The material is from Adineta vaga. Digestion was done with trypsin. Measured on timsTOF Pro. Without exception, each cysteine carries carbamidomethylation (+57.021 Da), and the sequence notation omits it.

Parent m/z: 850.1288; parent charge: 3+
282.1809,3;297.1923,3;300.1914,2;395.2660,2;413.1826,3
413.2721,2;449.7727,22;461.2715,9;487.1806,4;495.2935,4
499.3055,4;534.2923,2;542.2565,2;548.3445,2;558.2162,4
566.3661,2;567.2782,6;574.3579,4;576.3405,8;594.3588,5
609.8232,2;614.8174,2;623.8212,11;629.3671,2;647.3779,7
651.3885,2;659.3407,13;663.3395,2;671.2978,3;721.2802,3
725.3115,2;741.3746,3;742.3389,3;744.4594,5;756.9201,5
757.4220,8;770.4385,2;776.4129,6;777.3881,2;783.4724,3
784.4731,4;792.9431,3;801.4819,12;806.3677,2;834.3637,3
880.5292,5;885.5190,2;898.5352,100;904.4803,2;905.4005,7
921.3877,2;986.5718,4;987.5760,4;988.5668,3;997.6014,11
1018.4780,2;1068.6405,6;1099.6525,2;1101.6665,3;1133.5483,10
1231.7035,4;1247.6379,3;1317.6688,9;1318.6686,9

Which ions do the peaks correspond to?
461.2715	y5
574.3579	y6
744.4594	y8
801.4819	y9
898.5352	y10
449.7727	y10^2
997.6014	y11
499.3055	y11^2
1068.6405	y12
1231.7035	y13
300.1914	b3
413.2721	b4
576.3405	b5
647.3779	b6
776.4129	b7
904.4803	b8
1133.5483	b10
1317.6688	b12
783.4724	y9-H2O
880.5292	y10-H2O
756.9201	y16-H2O^2
757.4220	y16-NH3^2
282.1809	b3-H2O
395.2660	b4-H2O
629.3671	b6-H2O
548.3445	a5
487.1806	int EQND
495.2935	int PGGLIG
1318.6686	b12+i

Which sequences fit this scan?
IVSLYAEQNDLAYAVPGGLIGVGTK, probability 99%

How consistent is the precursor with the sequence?
The m/z calculates to 850.1268, so the error is +2.4 ppm.